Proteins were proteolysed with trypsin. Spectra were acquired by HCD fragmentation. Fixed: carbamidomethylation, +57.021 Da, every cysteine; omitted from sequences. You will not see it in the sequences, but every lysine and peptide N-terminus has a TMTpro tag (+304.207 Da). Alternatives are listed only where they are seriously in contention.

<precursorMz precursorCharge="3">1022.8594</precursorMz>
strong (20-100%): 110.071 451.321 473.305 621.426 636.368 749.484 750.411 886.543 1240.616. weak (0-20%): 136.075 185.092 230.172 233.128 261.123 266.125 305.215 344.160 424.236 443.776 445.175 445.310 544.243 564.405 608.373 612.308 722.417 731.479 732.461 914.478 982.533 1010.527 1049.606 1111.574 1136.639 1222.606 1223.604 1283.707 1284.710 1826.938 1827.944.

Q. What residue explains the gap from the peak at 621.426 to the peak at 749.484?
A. Taking the difference yields 128.058, in agreement with glutamine (Q), residue mass 128.059.

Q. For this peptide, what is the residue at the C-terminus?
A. K = lysine.

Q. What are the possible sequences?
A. PAYNPYTEPSMEVFSYHQGLK
Match confidence: near certain

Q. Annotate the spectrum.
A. 750.411 [b4], 621.426 [y3], 636.368 [b3], 473.305 [b2], 110.071 [Imm-H], 749.484 [y4], 451.321 [y1], 1240.616 [b8], 886.543 [y5], 445.175 [internal-EPSM], 1010.527 [b6], 732.461 [y4-NH3], 305.215 [tag ion], 136.075 [Imm-Y], 1136.639 [y7], 608.373 [a3], 1111.574 [b7], 1284.710 [y8 M+1], 443.776 [y5^2], 722.417 [a4], 1283.707 [y8], 1223.604 [b8-H2O M+1], 1827.944 [y13 M+1], 564.405 [y2], 445.310 [a2], 1222.606 [b8-H2O], 233.128 [internal-PY-CO], 1049.606 [y6], 266.125 [internal-HQ], 544.243 [internal-PSMEV], 982.533 [a6], 185.092 [internal-PS], 731.479 [y4-H2O], 1826.938 [y13], 261.123 [internal-PY]